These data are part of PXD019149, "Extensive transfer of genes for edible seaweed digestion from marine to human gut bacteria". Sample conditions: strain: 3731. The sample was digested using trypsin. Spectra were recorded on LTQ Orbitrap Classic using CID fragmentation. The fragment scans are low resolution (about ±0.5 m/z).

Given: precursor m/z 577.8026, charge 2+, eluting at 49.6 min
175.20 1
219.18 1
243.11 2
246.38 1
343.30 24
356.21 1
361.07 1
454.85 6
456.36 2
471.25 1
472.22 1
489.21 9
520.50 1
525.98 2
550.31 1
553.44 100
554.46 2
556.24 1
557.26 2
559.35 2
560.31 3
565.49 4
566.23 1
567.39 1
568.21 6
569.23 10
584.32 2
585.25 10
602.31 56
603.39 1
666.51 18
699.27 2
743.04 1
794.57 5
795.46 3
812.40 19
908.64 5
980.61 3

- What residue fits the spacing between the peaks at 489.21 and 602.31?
  A residue mass of 113.08, that of leucine or isoleucine (L/I), matches the observed gap of 113.10.

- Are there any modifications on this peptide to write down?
  Modifications to report: none.

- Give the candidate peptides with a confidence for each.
  1) DMNQLPLPAR, probability 99%

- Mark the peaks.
  175.20 y1+, 343.30 y3+, 454.85 y8++, 456.36 y4+, 489.21 b4+, 553.44 y5+, 554.46 y5+ isotope, 584.32 b5-H2O+, 585.25 b5-NH3+, 602.31 b5+, 603.39 b5+ isotope, 666.51 y6+, 794.57 y7+, 812.40 b7+, 908.64 y8+, 980.61 b9+

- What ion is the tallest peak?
  The identity of the m/z 553.44 peak is y5+: the last 5 residues (PLPAR), charge 1+.